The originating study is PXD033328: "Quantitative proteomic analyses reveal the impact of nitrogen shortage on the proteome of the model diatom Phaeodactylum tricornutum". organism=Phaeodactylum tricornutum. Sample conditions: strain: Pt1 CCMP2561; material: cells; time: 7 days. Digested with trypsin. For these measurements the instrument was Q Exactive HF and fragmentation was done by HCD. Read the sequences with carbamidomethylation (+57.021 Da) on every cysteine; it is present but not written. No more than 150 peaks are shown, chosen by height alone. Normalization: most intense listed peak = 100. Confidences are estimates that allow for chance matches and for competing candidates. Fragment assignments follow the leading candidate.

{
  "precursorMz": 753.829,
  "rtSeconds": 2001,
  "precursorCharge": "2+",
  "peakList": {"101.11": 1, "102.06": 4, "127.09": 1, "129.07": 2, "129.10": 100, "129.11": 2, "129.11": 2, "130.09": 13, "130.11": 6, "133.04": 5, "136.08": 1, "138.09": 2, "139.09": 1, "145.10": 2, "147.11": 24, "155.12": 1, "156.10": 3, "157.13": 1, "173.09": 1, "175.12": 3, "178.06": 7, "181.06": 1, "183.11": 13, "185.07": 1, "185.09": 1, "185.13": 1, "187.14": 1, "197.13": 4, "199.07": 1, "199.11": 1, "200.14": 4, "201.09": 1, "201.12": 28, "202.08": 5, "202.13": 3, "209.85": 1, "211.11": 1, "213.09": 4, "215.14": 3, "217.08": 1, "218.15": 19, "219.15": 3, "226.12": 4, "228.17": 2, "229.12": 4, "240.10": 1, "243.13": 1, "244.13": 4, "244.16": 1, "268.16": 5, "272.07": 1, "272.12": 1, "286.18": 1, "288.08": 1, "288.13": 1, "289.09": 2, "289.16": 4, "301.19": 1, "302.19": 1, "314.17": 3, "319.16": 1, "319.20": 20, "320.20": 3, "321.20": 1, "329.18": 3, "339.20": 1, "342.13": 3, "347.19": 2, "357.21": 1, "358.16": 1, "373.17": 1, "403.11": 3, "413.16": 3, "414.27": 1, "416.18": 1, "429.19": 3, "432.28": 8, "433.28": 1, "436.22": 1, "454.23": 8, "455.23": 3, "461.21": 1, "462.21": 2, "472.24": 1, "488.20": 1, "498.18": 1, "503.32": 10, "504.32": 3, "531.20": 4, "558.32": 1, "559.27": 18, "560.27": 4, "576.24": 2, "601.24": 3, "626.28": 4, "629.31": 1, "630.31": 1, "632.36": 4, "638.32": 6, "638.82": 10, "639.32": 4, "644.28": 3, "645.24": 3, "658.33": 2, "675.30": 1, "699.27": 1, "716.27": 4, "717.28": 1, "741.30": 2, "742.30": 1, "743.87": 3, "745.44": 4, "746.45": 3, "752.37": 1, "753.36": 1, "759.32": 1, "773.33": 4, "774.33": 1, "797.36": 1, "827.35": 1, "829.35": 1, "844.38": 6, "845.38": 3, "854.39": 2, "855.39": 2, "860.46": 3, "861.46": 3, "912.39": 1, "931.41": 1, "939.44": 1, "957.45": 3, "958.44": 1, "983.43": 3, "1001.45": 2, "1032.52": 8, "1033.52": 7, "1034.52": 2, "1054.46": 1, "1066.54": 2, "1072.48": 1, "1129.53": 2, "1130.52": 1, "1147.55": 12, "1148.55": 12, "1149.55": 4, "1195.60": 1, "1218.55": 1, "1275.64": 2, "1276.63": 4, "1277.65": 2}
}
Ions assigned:
101.11: imm. K
102.06: imm. E
129.10: y1-H2O
130.09: y1-NH3
133.04: a1
147.11: y1
200.14: y2-H2O
201.12: y2-NH3
202.13: y2-NH3 isotope
218.15: y2
219.15: y2 isotope
272.07: b2-NH3
289.09: b2
329.18: y3-H2O
342.13: int(PDE)
347.19: y3
413.16: int(PDEA)
462.21: y4
559.27: y5
560.27: y5 isotope
658.33: y6
1218.55: y11
Peptide matches:
1. CQDGTTWVPDEAK: almost certain, 99%
PTMs: only the fixed ones; Molecular formula: C63H95N17O24S; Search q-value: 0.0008; From protein: Uncharacterized protein (Sec13, B7FQT0); Neutral mass: 1505.643 Da; Residues the ladder does not order: C1-Q2, D3-W7